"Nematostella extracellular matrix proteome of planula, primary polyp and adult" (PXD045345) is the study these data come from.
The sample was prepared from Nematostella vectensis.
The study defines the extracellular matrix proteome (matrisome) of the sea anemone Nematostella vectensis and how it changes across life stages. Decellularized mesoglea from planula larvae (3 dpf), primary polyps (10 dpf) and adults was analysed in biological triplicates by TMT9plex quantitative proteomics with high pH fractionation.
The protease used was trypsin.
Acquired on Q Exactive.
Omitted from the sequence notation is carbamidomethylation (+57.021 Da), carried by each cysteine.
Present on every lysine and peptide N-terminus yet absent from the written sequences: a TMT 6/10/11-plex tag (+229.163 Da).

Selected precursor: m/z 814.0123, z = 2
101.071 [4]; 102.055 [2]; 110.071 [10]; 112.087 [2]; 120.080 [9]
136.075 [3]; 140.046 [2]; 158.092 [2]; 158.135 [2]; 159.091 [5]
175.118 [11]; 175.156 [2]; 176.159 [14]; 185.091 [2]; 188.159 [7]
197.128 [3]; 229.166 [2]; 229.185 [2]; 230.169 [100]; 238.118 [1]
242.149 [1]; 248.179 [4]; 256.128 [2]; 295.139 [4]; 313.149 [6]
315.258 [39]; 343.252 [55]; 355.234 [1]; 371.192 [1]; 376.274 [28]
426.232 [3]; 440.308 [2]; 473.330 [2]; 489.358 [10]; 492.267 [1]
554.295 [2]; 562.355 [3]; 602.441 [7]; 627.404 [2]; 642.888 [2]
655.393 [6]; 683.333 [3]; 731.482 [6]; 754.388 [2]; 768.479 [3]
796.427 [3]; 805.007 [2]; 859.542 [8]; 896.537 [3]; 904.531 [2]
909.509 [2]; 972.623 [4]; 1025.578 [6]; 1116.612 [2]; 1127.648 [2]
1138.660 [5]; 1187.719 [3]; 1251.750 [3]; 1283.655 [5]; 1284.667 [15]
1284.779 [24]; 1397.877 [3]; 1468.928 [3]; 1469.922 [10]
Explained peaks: [(101.07, "immonium Q"), (102.06, "immonium E"), (185.09, "int PS"), (230.17, "whole tag"), (242.15, "int QI"), (295.14, "int PSQ-H2O"), (313.15, "int PSQ"), (315.26, "a1"), (343.25, "b1"), (371.19, "int IQE"), (376.27, "y1"), (426.23, "int PSQI"), (440.31, "b2"), (489.36, "y2"), (554.30, "int PSQIQ"), (602.44, "y3"), (627.40, "a4"), (642.89, "y9++"), (655.39, "b4"), (683.33, "int PSQIQE"), (731.48, "y4"), (768.48, "b5"), (805.01, "precursor-H2O++"), (859.54, "y5"), (896.54, "b6"), (972.62, "y6"), (1025.58, "b7"), (1138.66, "b8"), (1187.72, "y8"), (1251.75, "b9"), (1284.78, "y9")]
Candidate peptides:
1) LPSQIQELIK [99%]
Modified residues: only the fixed ones
Molecular formula: C69[13C]8H133N15[15N]2O20
Monoisotopic mass: 1626.0122 Da
Error: -1.3 ppm
Bond coverage: 8 of 9
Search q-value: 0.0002
Protein match: Poly [ADP-ribose] polymerase (NEMVEDRAFT_v1g88355, A7RNW1)
Observed mass: 1626.010 Da
Order not fixed by the main ion series: S3-Q4